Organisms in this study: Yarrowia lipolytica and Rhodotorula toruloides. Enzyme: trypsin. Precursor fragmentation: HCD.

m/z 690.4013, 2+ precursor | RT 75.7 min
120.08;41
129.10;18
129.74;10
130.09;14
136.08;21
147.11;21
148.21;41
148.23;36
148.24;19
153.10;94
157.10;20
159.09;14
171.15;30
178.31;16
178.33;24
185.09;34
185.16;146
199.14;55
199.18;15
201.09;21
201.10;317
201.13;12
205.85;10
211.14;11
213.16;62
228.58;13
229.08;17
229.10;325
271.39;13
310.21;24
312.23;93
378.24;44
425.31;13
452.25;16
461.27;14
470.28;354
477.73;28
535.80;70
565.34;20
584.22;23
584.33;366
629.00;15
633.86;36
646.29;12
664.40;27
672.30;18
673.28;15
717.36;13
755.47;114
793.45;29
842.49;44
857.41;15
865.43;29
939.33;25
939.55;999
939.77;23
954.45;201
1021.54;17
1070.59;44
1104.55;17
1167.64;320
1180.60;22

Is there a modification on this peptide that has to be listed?
No, there is none to report.

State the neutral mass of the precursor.
It comes to 1378.788 Da, via (m/z − 1.00728) × 2.

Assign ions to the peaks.
- 147.11: y1 +K
- 755.47: y7
- 378.24: y7²⁺
- 842.49: y8 +S
- 939.55: y9 +P
- 470.28: y9²⁺
- 1070.59: y10 +M
- 535.80: y10²⁺
- 1167.64: y11 +P
- 584.33: y11²⁺
- 633.86: y12²⁺ +V
- 213.16: b2 +IV
- 310.21: b3 +P
- 129.10: y1-H2O
- 130.09: y1-NH3
- 461.27: y9-H2O²⁺
- 185.16: a2
- 157.10: int PS-CO
- 185.09: int PS
- 201.10: int PM-CO
- 229.10: int PM

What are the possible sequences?
IVPMPSPVALVEK (99%)

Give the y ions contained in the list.
y1, y7, y8, y9, y10, y11 and y12.

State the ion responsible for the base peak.
The signal at m/z 939.55 is annotated y9: the last 9 residues (PSPVALVEK), charge 1+.

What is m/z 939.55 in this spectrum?
At m/z 939.55: y9, corresponding to the last 9 residues (PSPVALVEK), charge 1+.

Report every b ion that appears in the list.
b2 and b3.